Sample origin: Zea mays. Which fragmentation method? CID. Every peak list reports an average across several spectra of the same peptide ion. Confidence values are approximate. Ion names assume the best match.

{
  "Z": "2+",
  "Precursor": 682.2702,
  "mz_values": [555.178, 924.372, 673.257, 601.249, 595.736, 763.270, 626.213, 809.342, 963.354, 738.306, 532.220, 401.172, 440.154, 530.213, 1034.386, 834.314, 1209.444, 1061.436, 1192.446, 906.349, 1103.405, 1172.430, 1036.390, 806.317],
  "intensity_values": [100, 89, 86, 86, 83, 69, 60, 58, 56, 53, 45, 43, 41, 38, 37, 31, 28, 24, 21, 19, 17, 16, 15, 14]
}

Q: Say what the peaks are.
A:
401.172,y4
530.213,y5 +E
601.249,y6 +A
738.306,y7 +H
809.342,y8 +A
924.372,y9 +D
595.736,y11²⁺ +EH
440.154,b3 +(ac)-MEH
555.178,b4 +D
626.213,b5 +A
763.270,b6 +H
834.314,b7 +A
963.354,b8 +E
1034.386,b9 +A
906.349,y9-H2O
1103.405,b10-H2O
806.317,a7
673.257,parent-H2O²⁺

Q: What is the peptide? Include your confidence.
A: (ac)-MEHDAHAEASSH (0.99)

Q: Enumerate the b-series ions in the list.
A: b3, b4, b5, b6, b7, b8 and b9.

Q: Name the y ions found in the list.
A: y4, y5, y6, y7, y8, y9 and y11.

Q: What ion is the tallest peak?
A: m/z 555.178 is labelled b4, which refers to the first 4 residues (MEHD), charge 1+.

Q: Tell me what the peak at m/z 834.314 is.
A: The ion at m/z 834.314 is b7, corresponding to the first 7 residues (MEHDAHA), charge 1+.